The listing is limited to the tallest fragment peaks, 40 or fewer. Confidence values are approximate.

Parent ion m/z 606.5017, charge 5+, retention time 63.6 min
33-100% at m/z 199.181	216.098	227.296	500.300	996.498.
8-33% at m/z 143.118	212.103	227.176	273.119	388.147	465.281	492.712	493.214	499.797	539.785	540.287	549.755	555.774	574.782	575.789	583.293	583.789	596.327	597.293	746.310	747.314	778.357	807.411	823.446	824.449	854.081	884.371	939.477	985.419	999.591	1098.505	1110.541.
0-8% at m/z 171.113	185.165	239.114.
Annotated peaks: y(7) (807.411) | y(10)++ +SAL (539.785) | y(11)++ +L (596.327) | b(2) +VA (171.113) | a(2) (143.118) | y(10)++ isotope (540.287)
Proposed sequence: VADALTNAVAHVDDM(ox)P(ox)NALSALSDLHAHK
Probability: 25%
Other possibilities: VADALTNAVAH(ox)VDDM(ox)PNALSALSDLHAHK [10%]
The site of the modification is ambiguous.

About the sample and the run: Derived from Homo sapiens. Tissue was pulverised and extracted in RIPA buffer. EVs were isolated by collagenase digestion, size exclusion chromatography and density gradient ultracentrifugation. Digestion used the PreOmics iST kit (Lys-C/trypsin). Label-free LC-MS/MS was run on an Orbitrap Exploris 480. Cleaved with trypsin. Instrument: Orbitrap Exploris 480, HCD.